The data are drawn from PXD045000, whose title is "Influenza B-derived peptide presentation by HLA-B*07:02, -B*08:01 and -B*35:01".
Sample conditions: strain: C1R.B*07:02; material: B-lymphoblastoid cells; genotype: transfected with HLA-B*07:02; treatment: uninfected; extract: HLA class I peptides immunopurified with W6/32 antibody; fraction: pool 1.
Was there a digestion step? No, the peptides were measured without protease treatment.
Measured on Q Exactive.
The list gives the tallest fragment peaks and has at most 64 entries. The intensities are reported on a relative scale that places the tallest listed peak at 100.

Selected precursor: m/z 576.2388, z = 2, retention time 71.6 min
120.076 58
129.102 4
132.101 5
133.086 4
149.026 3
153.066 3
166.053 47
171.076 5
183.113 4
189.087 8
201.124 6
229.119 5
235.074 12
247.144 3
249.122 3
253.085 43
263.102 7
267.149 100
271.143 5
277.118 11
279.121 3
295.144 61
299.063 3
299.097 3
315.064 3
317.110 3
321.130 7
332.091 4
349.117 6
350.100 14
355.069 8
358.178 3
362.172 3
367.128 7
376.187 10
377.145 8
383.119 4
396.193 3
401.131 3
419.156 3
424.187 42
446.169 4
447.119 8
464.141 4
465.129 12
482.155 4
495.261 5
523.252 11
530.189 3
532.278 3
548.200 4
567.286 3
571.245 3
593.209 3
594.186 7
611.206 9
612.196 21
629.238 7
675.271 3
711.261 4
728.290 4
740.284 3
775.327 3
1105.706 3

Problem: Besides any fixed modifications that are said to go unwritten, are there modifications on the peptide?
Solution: Yes. What should be reported: oxidation on M9.

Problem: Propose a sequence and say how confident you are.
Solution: FFEVFDNSM(ox)
Estimated probability: 99%

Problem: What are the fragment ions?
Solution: {"y1": 166.05, "y2": 253.09, "y3": 367.13, "y4": 482.16, "y6": 728.29, "b2": 295.14, "b3": 424.19, "b4": 523.25, "y2-CH4SO": 189.09, "y2-H2O": 235.07, "y3-H2O": 349.12, "y3-NH3": 350.10, "y4-H2O": 464.14, "y4-NH3": 465.13, "y5-H2O": 611.21, "y5-NH3": 612.20, "y6-NH3": 711.26, "a2": 267.15, "a3": 396.19, "a4": 495.26, "int EV-CO": 201.12, "int EV": 229.12, "int VF": 247.14, "int FE-CO": 249.12, "int FD": 263.10, "int FE": 277.12, "int DNS-H2O": 299.10, "int DNS": 317.11, "int FEV-H2O": 358.18, "int VFD": 362.17, "int FEV": 376.19, "int FDN": 377.15}

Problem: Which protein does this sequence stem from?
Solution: Transformation/transcription domain-associated protein (TRRAP, Q9Y4A5), residues 2458 to 2466.

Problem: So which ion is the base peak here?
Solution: mz=267.149; ion=a2; description=the first 2 residues (FF), charge 1+, minus CO

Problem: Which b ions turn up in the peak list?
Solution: b2, b3 and b4.